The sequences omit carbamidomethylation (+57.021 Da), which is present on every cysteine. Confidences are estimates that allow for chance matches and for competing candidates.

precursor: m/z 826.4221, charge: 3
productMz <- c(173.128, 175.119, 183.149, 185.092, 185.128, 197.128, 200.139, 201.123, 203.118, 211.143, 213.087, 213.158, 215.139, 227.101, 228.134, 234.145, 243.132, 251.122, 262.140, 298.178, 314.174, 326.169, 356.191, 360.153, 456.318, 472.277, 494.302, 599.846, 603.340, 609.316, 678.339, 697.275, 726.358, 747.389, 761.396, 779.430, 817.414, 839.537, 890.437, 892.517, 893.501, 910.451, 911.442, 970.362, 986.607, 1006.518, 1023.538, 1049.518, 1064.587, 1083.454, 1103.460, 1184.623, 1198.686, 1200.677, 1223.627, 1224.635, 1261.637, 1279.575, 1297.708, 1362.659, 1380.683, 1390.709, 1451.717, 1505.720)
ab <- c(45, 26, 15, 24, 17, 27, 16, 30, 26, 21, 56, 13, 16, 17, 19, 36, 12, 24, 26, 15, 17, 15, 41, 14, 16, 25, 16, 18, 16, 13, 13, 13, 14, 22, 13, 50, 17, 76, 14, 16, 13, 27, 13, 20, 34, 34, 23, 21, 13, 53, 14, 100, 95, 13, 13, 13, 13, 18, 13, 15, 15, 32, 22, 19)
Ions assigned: 175.119 y1 +R | 839.537 y7 | 986.607 y8 +F | 1198.686 y10 +PD | 599.846 y10 2+ | 211.143 b2 +IP | 1083.454 b12 | 1279.575 b14 +PV | 183.149 a2 | 326.169 EPV internal | 360.153 PDF internal
Peptide call: IPPSGGEGDGSEPVPDFPVLLLER
Assignment confidence: fairly high
Error: -1.7 ppm | Matched intensity: 25% | Bond coverage: 6 of 23 | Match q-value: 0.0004 | Protein's organism: Mus musculus | Observed mass: 2476.244 Da

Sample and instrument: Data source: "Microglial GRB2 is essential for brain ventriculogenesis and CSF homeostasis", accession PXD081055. Organism(s): Mus musculus. The study asks how loss of the adaptor protein GRB2 in microglia affects brain development and cerebrospinal fluid homeostasis. Whole brains from control (Grb2 fl/fl) mice and hydrocephalic mice with microglia-specific Grb2 deletion (Cx3cr1-Cre Grb2 fl/fl) were compared by label-free proteomics. Sample details: material: whole brain; genotype: microglia-specific Grb2 knockout (Cx3cr1-Cre Grb2 fl/fl); health: hydrocephalus. Digested with trypsin. Instrument = Q Exactive Plus; fragmentation = HCD.